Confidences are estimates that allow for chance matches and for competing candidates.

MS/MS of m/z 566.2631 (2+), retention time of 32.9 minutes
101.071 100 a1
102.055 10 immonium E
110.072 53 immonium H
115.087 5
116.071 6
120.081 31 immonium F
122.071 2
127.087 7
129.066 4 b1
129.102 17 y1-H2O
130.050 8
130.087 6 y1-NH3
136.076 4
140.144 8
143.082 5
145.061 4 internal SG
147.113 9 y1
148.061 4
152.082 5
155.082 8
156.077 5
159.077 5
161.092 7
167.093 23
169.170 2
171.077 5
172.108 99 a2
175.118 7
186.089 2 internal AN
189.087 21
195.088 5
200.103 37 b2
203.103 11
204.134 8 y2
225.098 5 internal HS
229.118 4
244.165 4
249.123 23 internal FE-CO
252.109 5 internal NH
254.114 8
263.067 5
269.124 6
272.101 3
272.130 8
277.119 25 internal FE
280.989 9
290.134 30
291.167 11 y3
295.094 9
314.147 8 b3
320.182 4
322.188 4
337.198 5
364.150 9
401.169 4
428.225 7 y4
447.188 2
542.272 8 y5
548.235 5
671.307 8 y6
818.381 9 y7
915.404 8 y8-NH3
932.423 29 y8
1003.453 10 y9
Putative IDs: {"[Carbamidomethyl]-AANFENHSGK": "fair, 75%"}
Observed mass: 1130.512 Da

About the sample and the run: The biological source of the sample is Homo sapiens. Tape-stripped stratum corneum; RapiGest extraction with sonication and heating, TCEP reduction, iodoacetamide alkylation, trypsin digestion, Oasis HLB desalting; label-free LC-MS/MS on Q Exactive. Experimental condition: material: skin stratum corneum (tape strip); clinical group: actinic keratosis lesion. The digest was prepared with trypsin. Mass spectrometer: Q Exactive. Fragmentation method: HCD.